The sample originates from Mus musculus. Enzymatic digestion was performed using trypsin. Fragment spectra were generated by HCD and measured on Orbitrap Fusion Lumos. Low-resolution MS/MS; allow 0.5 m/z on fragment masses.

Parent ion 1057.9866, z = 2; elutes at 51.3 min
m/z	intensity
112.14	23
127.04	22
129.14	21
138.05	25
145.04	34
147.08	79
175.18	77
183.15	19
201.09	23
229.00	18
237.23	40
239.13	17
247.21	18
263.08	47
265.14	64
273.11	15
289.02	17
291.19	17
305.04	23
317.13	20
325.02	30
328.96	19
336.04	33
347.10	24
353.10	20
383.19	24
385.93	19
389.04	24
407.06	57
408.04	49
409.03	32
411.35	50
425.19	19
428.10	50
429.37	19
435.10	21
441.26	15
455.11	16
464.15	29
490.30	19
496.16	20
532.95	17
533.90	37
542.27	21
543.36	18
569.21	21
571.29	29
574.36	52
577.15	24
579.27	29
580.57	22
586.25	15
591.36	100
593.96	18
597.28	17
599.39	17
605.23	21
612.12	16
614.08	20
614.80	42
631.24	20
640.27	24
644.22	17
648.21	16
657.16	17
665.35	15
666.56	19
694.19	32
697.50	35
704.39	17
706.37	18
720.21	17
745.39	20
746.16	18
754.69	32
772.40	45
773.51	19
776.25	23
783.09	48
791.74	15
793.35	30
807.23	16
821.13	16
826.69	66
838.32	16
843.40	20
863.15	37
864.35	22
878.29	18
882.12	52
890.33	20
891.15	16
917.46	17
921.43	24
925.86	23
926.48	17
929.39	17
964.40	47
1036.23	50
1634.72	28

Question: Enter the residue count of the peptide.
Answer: Peptide length = 19 residues.

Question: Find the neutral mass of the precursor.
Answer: It comes to 2113.959 Da, via (m/z − 1.00728) × 2.

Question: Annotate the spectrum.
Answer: 175.18 -> y(1) | 428.10 -> y(3) | 591.36 -> y(4) | 697.50 -> y(12)++ | 754.69 -> y(13)++ | 783.09 -> y(14)++ | 826.69 -> y(15)++ | 265.14 -> b(2) | 336.04 -> b(3) | 464.15 -> b(4) | 793.35 -> b(8) | 921.43 -> b(9) | 574.36 -> y(4)-NH3 | 1634.72 -> y(15)-NH3 | 247.21 -> b(2)-H2O | 704.39 -> b(7)-H2O | 776.25 -> b(8)-NH3 | 237.23 -> a(2)

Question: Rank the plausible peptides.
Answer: TYAQSGNAQAAATC[Carbamidomethyl]EYPRR (99%)

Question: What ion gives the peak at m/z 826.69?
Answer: The annotation at m/z 826.69 is y(15)++, which stands for the last 15 residues (SGNAQAAATCEYPRR), charge 2+.